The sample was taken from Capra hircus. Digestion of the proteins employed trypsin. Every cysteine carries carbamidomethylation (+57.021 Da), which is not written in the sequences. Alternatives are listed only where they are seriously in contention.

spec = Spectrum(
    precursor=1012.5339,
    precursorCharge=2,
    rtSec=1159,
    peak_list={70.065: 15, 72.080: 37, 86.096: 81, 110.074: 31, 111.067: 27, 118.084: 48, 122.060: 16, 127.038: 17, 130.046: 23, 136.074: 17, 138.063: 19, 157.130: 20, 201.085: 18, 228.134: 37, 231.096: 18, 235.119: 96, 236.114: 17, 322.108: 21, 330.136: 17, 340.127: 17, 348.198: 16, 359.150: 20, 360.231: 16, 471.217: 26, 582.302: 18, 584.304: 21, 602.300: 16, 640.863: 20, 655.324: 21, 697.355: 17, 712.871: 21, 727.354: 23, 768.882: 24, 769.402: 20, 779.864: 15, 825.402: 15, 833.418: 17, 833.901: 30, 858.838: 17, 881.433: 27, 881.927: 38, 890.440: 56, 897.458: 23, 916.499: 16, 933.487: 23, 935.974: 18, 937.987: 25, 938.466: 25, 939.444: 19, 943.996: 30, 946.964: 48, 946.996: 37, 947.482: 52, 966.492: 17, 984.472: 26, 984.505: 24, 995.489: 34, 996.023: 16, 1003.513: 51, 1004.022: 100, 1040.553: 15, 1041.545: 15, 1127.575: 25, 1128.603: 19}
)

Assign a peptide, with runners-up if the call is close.
HPINHQGLSPEVLNENLL, very high, 99%

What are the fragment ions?
602.300 is y5, 1040.553 is y9, 1127.575 is y10, 943.996 is y17^2, 235.119 is b2, 348.198 is b3, 727.354 is b6, 897.458 is b8, 984.505 is b9, 655.324 is b12^2, 768.882 is b14^2, 833.418 is b15^2, 890.440 is b16^2, 946.996 is b17^2, 584.304 is y5-H2O, 966.492 is b9-H2O, 881.433 is b16-H2O^2, 881.927 is b16-NH3^2, 937.987 is b17-H2O^2, 938.466 is b17-NH3^2, 1003.513 is parent-H2O^2, 1004.022 is parent-NH3^2, 228.134 is int IN, 471.217 is int LNEN, 70.065 is immonium P, 72.080 is immonium V, 86.096 is immonium L/I, 110.074 is immonium H

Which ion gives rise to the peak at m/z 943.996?
Peak m/z 943.996 -> y17^2: the last 17 residues (PINHQGLSPEVLNENLL), charge 2+.

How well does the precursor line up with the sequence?
By calculation the m/z is 1012.5316, which means an error of +2.3 ppm.

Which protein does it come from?
Alpha-S1-casein (csn1S1, Q8MIH4), residues 19 to 36; the same sequence is also encoded elsewhere (other genes: 2).

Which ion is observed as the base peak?
m/z: 1004.022 | Ion: parent-NH3^2 | Description: the whole peptide after loss of ammonia